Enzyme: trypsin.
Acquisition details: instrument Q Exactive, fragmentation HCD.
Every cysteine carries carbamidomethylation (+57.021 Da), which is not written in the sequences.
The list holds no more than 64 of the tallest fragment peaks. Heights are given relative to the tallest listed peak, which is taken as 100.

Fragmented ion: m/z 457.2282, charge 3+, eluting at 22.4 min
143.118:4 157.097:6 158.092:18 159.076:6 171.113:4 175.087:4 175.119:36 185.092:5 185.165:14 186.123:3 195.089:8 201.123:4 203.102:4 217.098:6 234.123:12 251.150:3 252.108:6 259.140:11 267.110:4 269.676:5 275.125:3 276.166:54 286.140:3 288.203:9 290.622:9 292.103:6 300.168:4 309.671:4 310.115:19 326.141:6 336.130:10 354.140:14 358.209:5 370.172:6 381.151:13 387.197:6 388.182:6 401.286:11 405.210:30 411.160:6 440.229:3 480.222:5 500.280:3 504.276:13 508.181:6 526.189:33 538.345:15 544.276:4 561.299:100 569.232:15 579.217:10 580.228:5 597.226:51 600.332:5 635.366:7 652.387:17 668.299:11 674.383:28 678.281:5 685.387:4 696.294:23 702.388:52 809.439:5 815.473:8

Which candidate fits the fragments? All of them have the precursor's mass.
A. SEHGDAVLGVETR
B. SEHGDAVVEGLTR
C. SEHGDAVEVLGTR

SEHGDAVLGVETR (A). Match counts for b and y ions: 11 for A, 8 for B and 8 for C.

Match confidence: 0.99
Peak identities: {"AV-CO internal": 143.118, "GV internal": 157.097, "y1-NH3": 158.092, "AV internal": 171.113, "y1": 175.119, "HG internal": 195.089, "y2-NH3": 259.140, "EH internal": 267.110, "y2": 276.166, "DAV internal": 286.140, "HGD internal": 310.115, "b3-H2O": 336.130, "b3": 354.140, "HGDA internal": 381.151, "y3-H2O": 387.197, "y3-NH3": 388.182, "y3": 405.210, "b4": 411.160, "y4": 504.276, "b5-H2O": 508.181, "b5": 526.189, "y5-NH3": 544.276, "y5": 561.299, "a6": 569.232, "b6-H2O": 579.217, "b6": 597.226, "a7": 668.299, "y6": 674.383, "b7-H2O": 678.281, "b7": 696.294}